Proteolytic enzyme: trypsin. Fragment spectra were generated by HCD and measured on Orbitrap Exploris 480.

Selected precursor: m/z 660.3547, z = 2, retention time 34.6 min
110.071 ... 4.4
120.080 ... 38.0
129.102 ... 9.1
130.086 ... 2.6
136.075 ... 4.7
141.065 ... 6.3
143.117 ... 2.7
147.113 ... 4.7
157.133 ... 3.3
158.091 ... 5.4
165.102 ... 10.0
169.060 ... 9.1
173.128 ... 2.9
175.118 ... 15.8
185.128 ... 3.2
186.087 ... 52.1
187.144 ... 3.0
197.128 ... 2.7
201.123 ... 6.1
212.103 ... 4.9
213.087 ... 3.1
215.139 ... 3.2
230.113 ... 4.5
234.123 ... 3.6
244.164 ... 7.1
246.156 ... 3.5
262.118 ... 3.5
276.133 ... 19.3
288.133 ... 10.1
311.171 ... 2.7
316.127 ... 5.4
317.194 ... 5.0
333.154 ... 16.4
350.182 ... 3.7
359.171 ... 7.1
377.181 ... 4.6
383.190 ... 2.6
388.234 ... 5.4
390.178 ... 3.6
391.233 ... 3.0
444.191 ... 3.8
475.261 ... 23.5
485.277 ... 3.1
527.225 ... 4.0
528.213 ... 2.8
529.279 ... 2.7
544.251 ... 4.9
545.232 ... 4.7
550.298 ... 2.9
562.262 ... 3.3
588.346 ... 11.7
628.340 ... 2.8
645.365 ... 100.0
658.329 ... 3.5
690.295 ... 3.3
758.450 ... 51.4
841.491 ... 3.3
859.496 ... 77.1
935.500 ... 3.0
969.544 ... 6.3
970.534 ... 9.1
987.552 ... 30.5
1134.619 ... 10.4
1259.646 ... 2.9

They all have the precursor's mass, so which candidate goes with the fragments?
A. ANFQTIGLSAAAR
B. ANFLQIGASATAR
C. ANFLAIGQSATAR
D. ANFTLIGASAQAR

The answer is A, ANFQTIGLSAAAR. b and y ions matched in the spectrum: 14 for A, 6 for B, 6 for C and 6 for D.

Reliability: 99%
Ions assigned:
* 120.08 = immonium F
* 158.09 = a2+
* 169.06 = b2-NH3+
* 173.13 = internal LS-CO
* 175.12 = y1+
* 186.09 = b2+
* 187.14 = internal TI-CO
* 197.13 = internal TI-H2O
* 201.12 = internal LS
* 212.10 = internal QT-H2O
* 215.14 = internal TI
* 230.11 = internal QT
* 234.12 = internal NF-CO
* 246.16 = y2+
* 262.12 = internal NF
* 276.13 = internal FQ
* 316.13 = b3-NH3+
* 317.19 = y3+
* 333.15 = b3+
* 359.17 = internal FQT-H2O
* 377.18 = internal FQT
* 388.23 = y4+
* 390.18 = internal NFQ
* 444.19 = b4-NH3+
* 475.26 = y5+
* 485.28 = y10-H2O++
* 544.25 = b5-H2O+
* 545.23 = b5-NH3+
* 562.26 = b5+
* 588.35 = y6+
* 628.34 = y7-NH3+
* 645.37 = y7+
* 758.45 = y8+
* 841.49 = y9-H2O+
* 859.50 = y9+
* 969.54 = y10-H2O+
* 970.53 = y10-NH3+
* 987.55 = y10+
* 1134.62 = y11+